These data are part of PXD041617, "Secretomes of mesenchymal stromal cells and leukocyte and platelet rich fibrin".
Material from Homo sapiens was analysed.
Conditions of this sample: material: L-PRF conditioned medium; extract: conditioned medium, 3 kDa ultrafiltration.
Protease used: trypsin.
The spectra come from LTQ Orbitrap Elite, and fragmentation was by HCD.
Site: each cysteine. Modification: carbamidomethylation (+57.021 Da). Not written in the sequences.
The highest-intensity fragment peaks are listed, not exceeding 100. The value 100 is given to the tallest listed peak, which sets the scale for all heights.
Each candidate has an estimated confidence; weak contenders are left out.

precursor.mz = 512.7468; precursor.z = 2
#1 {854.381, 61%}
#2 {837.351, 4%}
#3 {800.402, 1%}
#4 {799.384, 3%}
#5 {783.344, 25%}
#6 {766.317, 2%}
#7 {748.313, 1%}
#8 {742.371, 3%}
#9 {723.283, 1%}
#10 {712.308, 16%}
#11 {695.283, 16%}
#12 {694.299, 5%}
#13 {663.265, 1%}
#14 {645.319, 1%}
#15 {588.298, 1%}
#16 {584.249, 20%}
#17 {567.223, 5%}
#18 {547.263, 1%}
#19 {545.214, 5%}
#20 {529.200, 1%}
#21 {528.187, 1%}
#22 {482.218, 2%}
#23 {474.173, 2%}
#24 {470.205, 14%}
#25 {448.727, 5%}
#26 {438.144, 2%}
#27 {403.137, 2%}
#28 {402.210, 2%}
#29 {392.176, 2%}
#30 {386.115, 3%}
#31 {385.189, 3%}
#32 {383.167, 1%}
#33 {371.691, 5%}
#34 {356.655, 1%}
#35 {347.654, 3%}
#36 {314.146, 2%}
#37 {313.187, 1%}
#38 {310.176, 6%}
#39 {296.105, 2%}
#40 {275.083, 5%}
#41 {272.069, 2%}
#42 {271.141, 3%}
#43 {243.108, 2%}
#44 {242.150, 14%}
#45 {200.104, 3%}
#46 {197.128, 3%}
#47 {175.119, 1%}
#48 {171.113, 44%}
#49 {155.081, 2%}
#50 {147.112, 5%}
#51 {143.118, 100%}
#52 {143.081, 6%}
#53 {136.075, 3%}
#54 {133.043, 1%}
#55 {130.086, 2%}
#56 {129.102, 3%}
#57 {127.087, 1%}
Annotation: 129.102 [y1-18], 130.086 [y1-17], 133.043 [imm(C(cam))], 136.075 [imm(Y)], 143.081 [internal AA], 143.118 [a2], 147.112 [y1], 171.113 [b2], 200.104 [internal AQ], 242.150 [b3], 243.108 [internal QN], 271.141 [internal AAQ], 275.083 [internal NC], 310.176 [y2], 313.187 [b4], 314.146 [internal AQN], 356.655 [y5^2], 392.176 [y6^2], 403.137 [internal QNC], 438.144 [internal NCY], 470.205 [y3], 474.173 [internal AQNC], 567.223 [y4-17], 584.249 [y4], 695.283 [y5-17], 712.308 [y5], 766.317 [y6-17], 783.344 [y6], 837.351 [y7-17], 854.381 [y7]
Matches:
* AVAAQNCYK [0.99]
Modifications: only the fixed ones | Precursor mass error: -1.7 ppm | Matched intensity: 86% | Source protein: Triosephosphate isomerase (TPI1, P60174) | Protein positions: 61-69 | Neutral mass: 1023.479 Da | Specificity: one end was not made by the enzyme | Order not fixed by the main ion series: A1-V2